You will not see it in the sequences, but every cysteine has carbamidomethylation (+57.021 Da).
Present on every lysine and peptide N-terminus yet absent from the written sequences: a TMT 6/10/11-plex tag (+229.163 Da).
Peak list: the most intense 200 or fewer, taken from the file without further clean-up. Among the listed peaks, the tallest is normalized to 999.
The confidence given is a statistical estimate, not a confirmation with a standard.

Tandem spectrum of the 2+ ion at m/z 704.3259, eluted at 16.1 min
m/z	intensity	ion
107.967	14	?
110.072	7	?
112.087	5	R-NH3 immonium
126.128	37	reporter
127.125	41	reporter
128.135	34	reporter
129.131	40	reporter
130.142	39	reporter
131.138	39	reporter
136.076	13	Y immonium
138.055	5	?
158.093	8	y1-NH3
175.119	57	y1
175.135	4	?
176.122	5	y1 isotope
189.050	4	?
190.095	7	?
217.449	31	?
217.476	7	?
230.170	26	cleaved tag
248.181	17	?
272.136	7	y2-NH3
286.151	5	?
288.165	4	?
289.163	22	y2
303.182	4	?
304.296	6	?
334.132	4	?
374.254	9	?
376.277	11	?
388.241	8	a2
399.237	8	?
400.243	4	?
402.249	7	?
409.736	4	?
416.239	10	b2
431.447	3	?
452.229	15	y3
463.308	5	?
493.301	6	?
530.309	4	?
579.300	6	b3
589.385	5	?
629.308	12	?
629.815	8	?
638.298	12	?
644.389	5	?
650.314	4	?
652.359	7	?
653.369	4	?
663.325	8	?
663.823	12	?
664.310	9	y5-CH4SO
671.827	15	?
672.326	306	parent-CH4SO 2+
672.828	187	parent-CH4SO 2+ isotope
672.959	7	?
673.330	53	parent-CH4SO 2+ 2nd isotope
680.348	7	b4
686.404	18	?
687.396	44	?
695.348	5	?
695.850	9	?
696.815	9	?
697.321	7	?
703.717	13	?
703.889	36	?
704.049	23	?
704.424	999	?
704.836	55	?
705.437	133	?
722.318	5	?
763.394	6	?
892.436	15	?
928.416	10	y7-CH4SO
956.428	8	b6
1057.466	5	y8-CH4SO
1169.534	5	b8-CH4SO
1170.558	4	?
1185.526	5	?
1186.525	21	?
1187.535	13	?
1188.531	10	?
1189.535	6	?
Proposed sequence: GEYTM(+15.99)EYNR (almost certain)
PTMs: oxidation on M5
Calculated mass: 1406.6339 Da
Mass error: +2.4 ppm
Intensity explained: 37%
Backbone bonds with an ion: 6 of 8
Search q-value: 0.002
From protein: Elongation factor G, mitochondrial (Gfm1, Q07803)
Species: Rattus norvegicus

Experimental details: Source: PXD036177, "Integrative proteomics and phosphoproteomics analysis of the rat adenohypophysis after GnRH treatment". This sample is of Rattus norvegicus origin. Proteins were proteolysed with trypsin. MS2 spectra: HCD, acquired on Q Exactive HF.